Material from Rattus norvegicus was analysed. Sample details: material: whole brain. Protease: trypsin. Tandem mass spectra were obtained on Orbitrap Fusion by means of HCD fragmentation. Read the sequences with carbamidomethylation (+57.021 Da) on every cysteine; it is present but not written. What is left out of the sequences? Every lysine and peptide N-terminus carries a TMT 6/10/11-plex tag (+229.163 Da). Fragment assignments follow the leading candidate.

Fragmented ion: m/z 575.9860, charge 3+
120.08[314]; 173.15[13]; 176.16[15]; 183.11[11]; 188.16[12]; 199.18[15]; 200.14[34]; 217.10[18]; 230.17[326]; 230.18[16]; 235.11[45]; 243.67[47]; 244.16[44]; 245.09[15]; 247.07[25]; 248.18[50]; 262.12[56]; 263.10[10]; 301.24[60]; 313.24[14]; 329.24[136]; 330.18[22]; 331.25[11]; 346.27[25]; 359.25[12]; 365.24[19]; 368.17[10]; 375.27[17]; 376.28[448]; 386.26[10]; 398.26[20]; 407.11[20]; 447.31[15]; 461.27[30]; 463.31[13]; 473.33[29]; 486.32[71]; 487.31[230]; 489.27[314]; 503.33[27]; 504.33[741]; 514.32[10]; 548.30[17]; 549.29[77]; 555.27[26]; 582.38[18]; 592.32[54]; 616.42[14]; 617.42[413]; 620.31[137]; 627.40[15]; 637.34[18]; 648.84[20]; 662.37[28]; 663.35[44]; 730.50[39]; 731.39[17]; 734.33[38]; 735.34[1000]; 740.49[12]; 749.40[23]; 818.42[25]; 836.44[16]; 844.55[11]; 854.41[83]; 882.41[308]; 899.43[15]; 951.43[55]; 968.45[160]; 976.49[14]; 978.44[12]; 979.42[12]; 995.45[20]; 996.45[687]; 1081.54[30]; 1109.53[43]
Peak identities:
| m/z | ion |
|---|---|
| 735.34 | b4 |
| 504.33 | y2 |
| 996.45 | b6 |
| 376.28 | y1 |
| 617.42 | y3 |
| 230.17 | cleaved tag |
| 120.08 | F immonium |
| 489.27 | b2 |
| 882.41 | b5 |
| 487.31 | y2-NH3 |
| 968.45 | a6 |
| 620.31 | b3 |
| 329.24 | b1 |
| 854.41 | a5 |
| 486.32 | y2-H2O |
| 301.24 | a1 |
| 262.12 | int. FN |
| 592.32 | a3 |
| 235.11 | int. DF-CO |
| 244.16 | y2-NH3 2+ |
| 1109.53 | b7 |
| 730.50 | y4 |
| 1081.54 | a7 |
| 461.27 | a2 |
| 247.07 | int. MD |
| 407.11 | int. CMD |
| 979.42 | b6-NH3 |
| 978.44 | b6-H2O |
| 359.25 | y1-NH3 |
| 844.55 | y5 |
| 263.10 | int. DF |
Peptide matches: {"VCMDFNIIQK": 0.99}
Modified residues: only the fixed ones
Theoretical neutral mass: 1724.9359 Da
Error: +0.1 ppm
Share of listed intensity explained: 85%
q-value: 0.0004
Measured neutral mass: 1724.936 Da
Residues whose order the peaks leave open: none